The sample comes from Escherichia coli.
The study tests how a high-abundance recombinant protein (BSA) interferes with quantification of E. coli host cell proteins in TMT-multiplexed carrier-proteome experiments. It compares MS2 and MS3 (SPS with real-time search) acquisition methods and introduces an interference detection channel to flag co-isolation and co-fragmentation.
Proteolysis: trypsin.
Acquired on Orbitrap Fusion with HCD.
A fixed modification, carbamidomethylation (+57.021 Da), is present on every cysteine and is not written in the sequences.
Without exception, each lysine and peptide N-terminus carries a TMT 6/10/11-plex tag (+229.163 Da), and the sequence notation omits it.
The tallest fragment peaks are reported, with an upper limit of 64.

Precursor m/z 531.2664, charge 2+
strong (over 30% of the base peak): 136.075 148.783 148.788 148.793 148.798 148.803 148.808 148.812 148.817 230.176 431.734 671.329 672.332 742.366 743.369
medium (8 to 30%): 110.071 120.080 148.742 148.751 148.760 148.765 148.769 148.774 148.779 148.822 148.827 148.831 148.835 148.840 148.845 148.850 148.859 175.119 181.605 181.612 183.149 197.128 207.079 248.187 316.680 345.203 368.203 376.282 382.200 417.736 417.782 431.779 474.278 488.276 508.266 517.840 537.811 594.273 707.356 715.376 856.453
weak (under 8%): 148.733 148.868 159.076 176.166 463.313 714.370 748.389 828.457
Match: DYYAIMG - weak
Measured neutral mass: 1060.518 Da
Marked peaks:
mz,ion
207.079,y2+
345.203,b1+
508.266,b2+
671.329,b3+
742.366,b4+
714.370,a4+
136.075,imm. Y